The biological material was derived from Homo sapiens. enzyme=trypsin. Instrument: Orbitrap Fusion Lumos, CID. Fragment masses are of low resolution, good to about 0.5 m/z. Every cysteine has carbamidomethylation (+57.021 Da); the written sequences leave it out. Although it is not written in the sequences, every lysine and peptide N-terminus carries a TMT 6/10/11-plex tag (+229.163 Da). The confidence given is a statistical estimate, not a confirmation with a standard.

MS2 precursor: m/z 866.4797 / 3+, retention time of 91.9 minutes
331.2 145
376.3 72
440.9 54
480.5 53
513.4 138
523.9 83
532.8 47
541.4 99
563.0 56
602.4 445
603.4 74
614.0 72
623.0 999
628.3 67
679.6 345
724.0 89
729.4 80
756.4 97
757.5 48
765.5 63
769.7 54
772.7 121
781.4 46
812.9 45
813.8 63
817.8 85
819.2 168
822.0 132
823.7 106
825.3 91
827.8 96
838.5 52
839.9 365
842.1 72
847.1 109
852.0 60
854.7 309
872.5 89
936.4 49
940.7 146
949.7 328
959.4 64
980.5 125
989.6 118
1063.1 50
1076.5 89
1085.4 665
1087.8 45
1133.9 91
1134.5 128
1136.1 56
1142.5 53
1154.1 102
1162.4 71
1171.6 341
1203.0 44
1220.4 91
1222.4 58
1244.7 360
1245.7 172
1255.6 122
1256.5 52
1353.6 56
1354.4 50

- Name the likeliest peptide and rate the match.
  TPLSQS(+79.97)MSVLPTSKPEK - fairly confident / TPLSQSMS(+79.97)VLPTSKPEK - doubtful
Same sequence; the site is what is uncertain.

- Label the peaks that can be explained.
  376.3 is y1, 602.4 is y3, 523.9 is y5++, 1244.7 is y7, 623.0 is y7++, 679.6 is y8++, 729.4 is y9++, 772.7 is y10++, 838.5 is y11++, 1085.4 is y15++, 1134.5 is y16++, 331.2 is b1, 541.4 is b3, 756.4 is b5, 1353.6 is b10, 872.5 is y12-H3PO4++, 1076.5 is y15-H2O++, 1255.6 is b10-H3PO4, 949.7 is b14-H3PO4++, 989.6 is b14-H2O++, 1063.1 is b16-H3PO4++, 513.4 is a3, 724.0 is y15+++ or y16-H3PO4+++, 603.4 is y3 iso1, 757.5 is b5 iso1, 1245.7 is y7 iso1, 1256.5 is b10-H3PO4 iso1, 1354.4 is b10 iso1

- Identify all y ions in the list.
  y1, y3, y5, y7, y8, y9, y10, y11, y15 and y16.

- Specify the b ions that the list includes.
  b1, b3, b5 and b10.

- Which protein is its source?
  Rab11 family-interacting protein 1 (RAB11FIP1, Q6WKZ4), residues 229 to 245.

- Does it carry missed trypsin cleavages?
  No, none.